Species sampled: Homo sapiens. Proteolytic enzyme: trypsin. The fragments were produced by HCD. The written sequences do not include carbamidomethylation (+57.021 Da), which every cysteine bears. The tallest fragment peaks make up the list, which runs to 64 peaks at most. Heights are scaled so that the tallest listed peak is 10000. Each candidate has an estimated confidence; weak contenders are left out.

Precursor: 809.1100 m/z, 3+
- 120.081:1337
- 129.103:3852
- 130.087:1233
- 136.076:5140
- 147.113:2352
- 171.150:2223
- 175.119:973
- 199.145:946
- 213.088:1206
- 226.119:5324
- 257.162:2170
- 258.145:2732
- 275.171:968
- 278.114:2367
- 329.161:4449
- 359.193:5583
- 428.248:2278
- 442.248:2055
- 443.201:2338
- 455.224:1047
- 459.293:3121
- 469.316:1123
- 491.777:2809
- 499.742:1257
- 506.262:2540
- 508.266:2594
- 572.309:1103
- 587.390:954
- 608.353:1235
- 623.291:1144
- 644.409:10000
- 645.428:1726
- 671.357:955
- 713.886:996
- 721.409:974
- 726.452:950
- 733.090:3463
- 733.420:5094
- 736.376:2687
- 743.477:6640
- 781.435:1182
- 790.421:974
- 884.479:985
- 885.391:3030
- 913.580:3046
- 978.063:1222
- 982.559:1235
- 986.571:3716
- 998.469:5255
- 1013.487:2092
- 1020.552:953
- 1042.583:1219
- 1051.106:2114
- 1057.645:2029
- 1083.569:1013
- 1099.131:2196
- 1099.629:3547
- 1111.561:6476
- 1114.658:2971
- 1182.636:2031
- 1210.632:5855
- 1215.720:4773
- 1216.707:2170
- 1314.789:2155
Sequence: [Acetyl]-GEPQGSMRILVTGGSGLVGKAIQK (90%)
Modifications: acetylation on the N-terminus
Protein's organism: Homo sapiens
Neutral mass: 2424.308 Da
Stretches of unproven order: G1-E2, P3-Q4, G5-R8, G14-S15, G16-L17, A21-I22
Peak labels: 644.409 -> y6, 743.477 -> y7, 1111.561 -> b10, 1210.632 -> b11, 226.119 -> int. PQ, 998.469 -> b9, 733.420 -> y22+++ M+1, 1215.720 -> y13, 129.103 -> y1-H2O, 986.571 -> y20++, 1099.629 -> y22++ M+1, 733.090 -> y22+++, 459.293 -> y4, 913.580 -> y9, 885.391 -> b8, 1114.658 -> y12, 258.145 -> y2-NH3, 147.113 -> y1, 443.201 -> b8++, 1099.131 -> y22++, 257.162 -> y2-H2O, 1314.789 -> y14, 1182.636 -> a11, 1057.645 -> y11, 499.742 -> b9++, 608.353 -> y13++, 130.087 -> y1-NH3, 978.063 -> y20-NH3++, 1083.569 -> a10, 275.171 -> y2, 587.390 -> y5, 726.452 -> y7-NH3